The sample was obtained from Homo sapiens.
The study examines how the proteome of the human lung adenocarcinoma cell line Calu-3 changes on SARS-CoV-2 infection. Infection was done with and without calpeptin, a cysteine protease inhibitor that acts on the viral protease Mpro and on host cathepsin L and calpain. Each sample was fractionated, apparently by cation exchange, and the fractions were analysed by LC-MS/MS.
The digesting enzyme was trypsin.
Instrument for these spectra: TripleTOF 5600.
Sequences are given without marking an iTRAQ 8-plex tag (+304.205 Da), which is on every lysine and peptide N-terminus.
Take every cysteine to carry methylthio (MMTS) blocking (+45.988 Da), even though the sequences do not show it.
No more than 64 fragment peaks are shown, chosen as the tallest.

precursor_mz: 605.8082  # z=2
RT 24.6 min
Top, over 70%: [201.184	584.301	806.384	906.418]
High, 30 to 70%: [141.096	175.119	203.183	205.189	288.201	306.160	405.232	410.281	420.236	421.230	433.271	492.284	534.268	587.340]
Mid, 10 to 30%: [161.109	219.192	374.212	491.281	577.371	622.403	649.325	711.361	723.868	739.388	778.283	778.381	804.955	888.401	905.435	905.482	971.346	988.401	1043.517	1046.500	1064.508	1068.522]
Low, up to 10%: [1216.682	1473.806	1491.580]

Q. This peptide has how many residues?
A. 7 amino acid residues.

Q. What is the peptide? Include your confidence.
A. QEDEVMR
Estimated probability: 98%

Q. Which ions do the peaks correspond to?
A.
  175.119 y1
  306.160 y2
  405.232 y3
  433.271 b1
  534.268 y4
  806.384 b4